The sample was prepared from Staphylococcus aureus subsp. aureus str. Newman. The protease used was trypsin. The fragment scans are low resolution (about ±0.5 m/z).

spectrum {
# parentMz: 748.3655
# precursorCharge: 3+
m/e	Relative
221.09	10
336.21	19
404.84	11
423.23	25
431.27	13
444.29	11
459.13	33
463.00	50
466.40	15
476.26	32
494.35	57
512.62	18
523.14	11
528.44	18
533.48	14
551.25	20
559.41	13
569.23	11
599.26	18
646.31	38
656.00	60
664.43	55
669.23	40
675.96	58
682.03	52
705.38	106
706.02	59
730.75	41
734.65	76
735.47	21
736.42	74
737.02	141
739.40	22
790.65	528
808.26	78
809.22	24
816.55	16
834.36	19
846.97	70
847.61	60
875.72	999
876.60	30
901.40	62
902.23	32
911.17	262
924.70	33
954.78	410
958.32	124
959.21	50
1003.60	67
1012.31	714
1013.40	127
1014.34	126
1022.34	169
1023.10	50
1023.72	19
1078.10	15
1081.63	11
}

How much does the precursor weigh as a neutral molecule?
Neutral mass = 3 × (m/z − 1.00728) = 2242.075 Da.

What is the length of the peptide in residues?
21 residues.

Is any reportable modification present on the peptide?
The answer is no.

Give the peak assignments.
y11++ at 656.00; y12++ at 705.38; y14++ at 790.65; y16++ at 875.72; y17++ at 911.17; y18++ at 954.78; y19++ at 1012.31; b4 at 423.23; b5 at 494.35; b7 at 664.43; b5-H2O at 476.26; b7-H2O at 646.31

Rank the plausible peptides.
GYDSAGIAVVNDDNTTVFKEK (99%)

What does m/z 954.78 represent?
m/z 954.78 is assigned as y18++, that is, the last 18 residues (SAGIAVVNDDNTTVFKEK), charge 2+.